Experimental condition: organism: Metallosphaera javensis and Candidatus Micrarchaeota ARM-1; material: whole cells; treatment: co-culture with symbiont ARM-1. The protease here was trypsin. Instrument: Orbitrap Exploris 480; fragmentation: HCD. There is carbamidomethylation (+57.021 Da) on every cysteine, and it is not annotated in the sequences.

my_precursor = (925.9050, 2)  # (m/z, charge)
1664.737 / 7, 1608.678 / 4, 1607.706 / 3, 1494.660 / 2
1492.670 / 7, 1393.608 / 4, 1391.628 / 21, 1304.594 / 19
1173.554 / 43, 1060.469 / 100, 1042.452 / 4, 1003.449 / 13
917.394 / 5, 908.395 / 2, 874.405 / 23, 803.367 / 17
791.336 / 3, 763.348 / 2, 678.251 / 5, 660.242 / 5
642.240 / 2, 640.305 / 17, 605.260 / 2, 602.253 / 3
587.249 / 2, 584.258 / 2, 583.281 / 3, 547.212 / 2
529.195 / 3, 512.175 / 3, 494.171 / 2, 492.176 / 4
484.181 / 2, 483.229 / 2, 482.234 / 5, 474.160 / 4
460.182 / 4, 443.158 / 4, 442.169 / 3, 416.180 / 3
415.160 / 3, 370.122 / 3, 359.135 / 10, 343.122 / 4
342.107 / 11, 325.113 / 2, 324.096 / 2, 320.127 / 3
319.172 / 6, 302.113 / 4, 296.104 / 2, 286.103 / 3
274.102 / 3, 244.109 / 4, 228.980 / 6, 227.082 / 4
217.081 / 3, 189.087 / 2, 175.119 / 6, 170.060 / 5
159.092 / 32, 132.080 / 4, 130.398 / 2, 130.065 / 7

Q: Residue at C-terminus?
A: R, arginine.

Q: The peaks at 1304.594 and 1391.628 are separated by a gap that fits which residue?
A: The spacing comes out at 87.034. That corresponds to serine (S), residue mass 87.032.

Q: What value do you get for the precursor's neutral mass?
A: The neutral mass is 1849.795 Da, from (m/z − 1.00728) × 2.

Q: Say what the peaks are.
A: 159.09 Imm-W, 175.12 y1+, 189.09 int. TS, 217.08 int. DT, 244.11 b2+, 274.10 int. GDT, 319.17 y3+, 320.13 int. TSM, 359.14 b3+, 442.17 b4-H2O+, 460.18 b4+, 482.23 y4+, 547.21 b5+, 583.28 y5+, 640.31 y6+, 660.24 b6-H2O+, 678.25 b6+, 763.35 a7+, 791.34 b7+, 803.37 y7+, 874.41 y8+, 917.39 precursor-NH3++, 1003.45 y9+, 1042.45 y10-H2O+, 1060.47 y10+, 1173.55 y11+, 1304.59 y12+, 1391.63 y13+, 1492.67 y14+, 1607.71 y15+, 1664.74 y16+

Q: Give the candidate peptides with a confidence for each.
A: WGDTSMIGEAYGTYGSR - 99%